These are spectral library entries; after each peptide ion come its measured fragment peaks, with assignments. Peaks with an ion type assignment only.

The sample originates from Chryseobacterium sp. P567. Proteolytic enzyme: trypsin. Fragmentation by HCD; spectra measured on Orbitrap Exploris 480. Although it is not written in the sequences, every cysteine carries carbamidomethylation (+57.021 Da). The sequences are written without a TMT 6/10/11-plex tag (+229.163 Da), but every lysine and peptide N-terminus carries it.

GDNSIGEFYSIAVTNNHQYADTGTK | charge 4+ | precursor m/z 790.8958
110.071 : 0.089 "immonium H"
120.081 : 1.000 "immonium F"
136.076 : 0.655 "immonium Y"
159.076 : 0.031 "internal TG"
173.128 : 0.098 "internal SI-CO"
187.071 : 0.184 "internal GE"
201.123 : 0.071 "internal SI"
223.108 : 0.025 "internal YS-CO"
230.170 : 0.103 "tag ion"
233.092 : 0.035 "internal YS-H2O"
251.102 : 0.054 "internal YS"
266.125 : 0.044 "internal HQ"
272.160 : 0.088 "internal SIA"
283.144 : 0.073 "internal FY-CO"
311.139 : 0.032 "internal FY"
334.140 : 0.045 "internal GEF"
376.276 : 0.148 "y1"
380.161 : 0.129 "internal FYS-H2O"
398.171 : 0.032 "internal FYS"
402.219 : 0.060 "b2"
467.199 : 0.033 "internal TNNH"
477.323 : 0.119 "y2"
516.260 : 0.079 "b3"
534.345 : 0.231 "y3"
575.299 : 0.047 "a4"
585.283 : 0.073 "b4-H2O"
603.294 : 0.363 "b4"
617.381 : 0.047 "y4-H2O"
625.323 : 0.065 "y9++"
635.392 : 0.267 "y4"
682.343 : 0.025 "y10++"
688.383 : 0.081 "a5"
698.366 : 0.054 "b5-H2O"
716.377 : 0.364 "b5"
730.855 : 0.025 "y11-NH3++"
732.410 : 0.036 "y5-H2O"
739.365 : 0.036 "y11++"
739.865 : 0.051 "y11++ iso1"
750.420 : 0.180 "y5"
773.398 : 0.237 "b6"
780.883 : 0.033 "y12-H2O++"
781.380 : 0.063 "y12-NH3++"
803.446 : 0.038 "y6-H2O"
821.456 : 0.200 "y6"
830.422 : 0.039 "y13-H2O++"
830.915 : 0.070 "y13-NH3++"
839.423 : 0.116 "y13++"
839.924 : 0.142 "y13++ iso1"
865.934 : 0.038 "y14-H2O++"
866.434 : 0.105 "y14-NH3++"
874.447 : 0.086 "a7"
874.941 : 0.179 "y14++"
875.443 : 0.315 "y14++ iso1"
885.419 : 0.023 "b7-NH3"
902.441 : 0.873 "b7"
922.977 : 0.028 "y15-NH3++"
923.472 : 0.039 "y15-NH3++ iso1"
931.485 : 0.047 "y15++"
931.984 : 0.087 "y15++ iso1"
975.000 : 0.073 "y16++"
975.500 : 0.157 "y16++ iso1"
984.519 : 0.277 "y7"
1021.515 : 0.046 "a8"
1048.024 : 0.026 "y17-NH3++"
1049.510 : 0.343 "b8"
1094.569 : 0.038 "y8-H2O"
1095.558 : 0.067 "y8-NH3"
1112.578 : 0.138 "y8"
1212.572 : 0.052 "b9"
1249.639 : 0.048 "y9"
1281.595 : 0.146 "b10-H2O"
1299.605 : 0.053 "b10"
How sure: 0.99